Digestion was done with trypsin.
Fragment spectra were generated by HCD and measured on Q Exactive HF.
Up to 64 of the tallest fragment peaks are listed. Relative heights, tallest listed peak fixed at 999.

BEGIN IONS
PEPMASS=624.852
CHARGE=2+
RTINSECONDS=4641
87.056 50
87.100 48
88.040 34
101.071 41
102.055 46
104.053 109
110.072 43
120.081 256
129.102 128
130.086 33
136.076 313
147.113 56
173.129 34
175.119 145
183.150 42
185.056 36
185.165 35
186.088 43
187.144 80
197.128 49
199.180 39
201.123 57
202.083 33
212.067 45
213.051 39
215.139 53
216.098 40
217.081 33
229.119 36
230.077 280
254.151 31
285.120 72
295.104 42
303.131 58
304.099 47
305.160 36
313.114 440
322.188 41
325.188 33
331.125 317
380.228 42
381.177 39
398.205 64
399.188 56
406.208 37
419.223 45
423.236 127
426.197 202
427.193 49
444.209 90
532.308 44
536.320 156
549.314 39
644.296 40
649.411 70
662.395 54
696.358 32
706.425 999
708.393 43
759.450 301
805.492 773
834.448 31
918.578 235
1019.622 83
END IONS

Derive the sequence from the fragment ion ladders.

The 2+ precursor at m/z 624.852 corresponds to a neutral mass of 1247.689 Da.

y ladder from the C-terminus, baseline water + proton = 19.018:
y1 175.119: +156.101 = R
y2 322.188: +147.069 = F
y3 423.236: +101.048 = T
y4 536.320: +113.084 = L/I
y6 706.425: +170.105 = a gap that could be A + V, or G + L/I
y7 805.492: +99.067 = V
y8 918.578: +113.086 = L/I
y9 1019.622: +101.044 = T
Difference between MH+ and the last y ion: 229.07 = a gap that could be D + N

b series read N-terminus first; origin at a proton (1.007):
b2 230.077: +229.070 = a gap that could be D + N
b3 331.125: +101.048 = T
b4 444.209: +113.084 = L/I

So far the sequence reads {229.070}TLV{170.105}LTFR, with masses in place of the unread parts. L stands for leucine or isoleucine, which have the same mass.

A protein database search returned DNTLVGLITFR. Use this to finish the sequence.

229.070 Da is DN, whose residues add up to 229.070.
170.105 Da is GL, whose residues add up to 170.106.
Total: 1247.687 Da calculated, 1247.689 Da from the precursor.

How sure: confident
Explained peaks:
ion	m/z
y6	706.425
y7	805.492
b3-H2O	313.114
b3	331.125
b2	230.077
imm(F)	120.081
y8	918.578
b4-H2O	426.197
y4	536.320
y1	175.119
y3	423.236
b4	444.209
y9	1019.622
TL-CO internal	187.144
a3	303.131
TL internal	215.139
imm(N)	87.056
TL-H2O internal	197.128
b2-H2O	212.067
y2	322.188
NT internal	216.098
b2-NH3	213.051
y3-NH3	406.208
y2-NH3	305.160
a1	88.040
a2	202.083
b7-NH3	696.358